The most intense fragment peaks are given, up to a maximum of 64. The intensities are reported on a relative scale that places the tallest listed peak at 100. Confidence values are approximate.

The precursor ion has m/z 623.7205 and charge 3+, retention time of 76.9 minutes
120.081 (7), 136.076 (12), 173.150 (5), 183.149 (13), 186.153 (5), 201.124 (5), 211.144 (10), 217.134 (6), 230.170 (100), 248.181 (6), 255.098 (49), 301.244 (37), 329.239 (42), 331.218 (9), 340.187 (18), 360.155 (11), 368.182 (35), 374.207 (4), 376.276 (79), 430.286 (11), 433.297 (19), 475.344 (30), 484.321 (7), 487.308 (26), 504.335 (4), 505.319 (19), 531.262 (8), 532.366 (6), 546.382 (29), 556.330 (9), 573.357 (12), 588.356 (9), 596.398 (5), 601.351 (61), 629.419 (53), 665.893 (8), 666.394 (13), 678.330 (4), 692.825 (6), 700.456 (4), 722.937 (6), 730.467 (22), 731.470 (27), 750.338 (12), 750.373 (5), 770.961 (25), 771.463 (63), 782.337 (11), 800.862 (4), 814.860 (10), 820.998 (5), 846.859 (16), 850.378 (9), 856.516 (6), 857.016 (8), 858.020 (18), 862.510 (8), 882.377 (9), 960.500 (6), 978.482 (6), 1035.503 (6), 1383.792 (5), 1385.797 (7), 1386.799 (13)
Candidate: (tmt)-VPLYAESFK(tmt)K(tmt) - 0.90
Mods: a TMT 6/10/11-plex tag on the N-terminus, a TMT 6/10/11-plex tag on K9 and a TMT 6/10/11-plex tag on K10 | Formula: C81[13C]12H148N15[15N]3O21 | Theoretical neutral mass: 1868.1380 Da | Error: +0.9 ppm | Bonds covered: 4 of 9 | Organism: Drosophila melanogaster | Residues the ladder does not order: P2-L3, Y4-E6, S7-K9
Annotation: 230.170 -> tag ion, 376.276 -> y1, 329.239 -> b1, 301.244 -> a1, 770.961 -> y9++, 136.076 -> Imm-Y, 665.893 -> y7++, 120.081 -> Imm-F, 484.321 -> y4++

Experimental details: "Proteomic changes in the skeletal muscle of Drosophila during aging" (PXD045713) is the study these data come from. The biological material was derived from Drosophila melanogaster. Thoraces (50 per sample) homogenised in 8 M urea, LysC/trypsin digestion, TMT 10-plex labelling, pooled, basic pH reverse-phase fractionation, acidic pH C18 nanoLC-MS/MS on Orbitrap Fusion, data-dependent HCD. Sample details: run type: fraction series; strain: w1118; material: thorax (skeletal muscle), male; mixed conditions: age 1 week and 8 weeks; fraction: 13. Proteins were cut into peptides with trypsin. Mass spectrometer Orbitrap Fusion, fragmentation HCD.